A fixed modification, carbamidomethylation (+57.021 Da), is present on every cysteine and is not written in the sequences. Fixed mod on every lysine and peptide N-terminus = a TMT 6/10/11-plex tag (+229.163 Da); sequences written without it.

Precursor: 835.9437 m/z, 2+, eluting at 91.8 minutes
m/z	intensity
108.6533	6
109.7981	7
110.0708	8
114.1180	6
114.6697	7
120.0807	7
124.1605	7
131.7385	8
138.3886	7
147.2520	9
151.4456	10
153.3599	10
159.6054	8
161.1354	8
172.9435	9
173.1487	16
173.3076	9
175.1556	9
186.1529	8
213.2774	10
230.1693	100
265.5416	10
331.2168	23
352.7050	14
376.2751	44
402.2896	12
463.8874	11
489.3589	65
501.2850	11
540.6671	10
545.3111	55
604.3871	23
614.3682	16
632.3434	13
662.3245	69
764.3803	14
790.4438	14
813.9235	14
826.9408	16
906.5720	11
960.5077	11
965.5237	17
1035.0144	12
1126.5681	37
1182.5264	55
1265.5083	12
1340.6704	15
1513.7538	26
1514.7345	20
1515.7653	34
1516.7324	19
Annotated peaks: y(1) 376.28, y(2) 489.36, y(3) 604.39, y(7) 1126.57, y(9) 1340.67, b(1) 331.22, b(3) 545.31, b(4) 632.34, b(8) 1182.53, y(9)-NH3++ 662.32, a(2) 402.29, precursor-H2O++ 826.94, imm F 120.08, tag ion 230.17
Sequence: TVDSCFQDLK - 99%
Modifications: only the fixed ones | Elemental formula: C67[13C]8H121N15[15N]2O23S | Calculated mass: 1669.8751 Da | Error: -1.3 ppm | Bond coverage: 6 of 9 | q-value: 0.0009

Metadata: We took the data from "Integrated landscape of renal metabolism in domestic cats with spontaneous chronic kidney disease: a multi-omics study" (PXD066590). Source organism: Felis catus. Proteolysis was carried out with trypsin. MS/MS acquired on Orbitrap Fusion Lumos.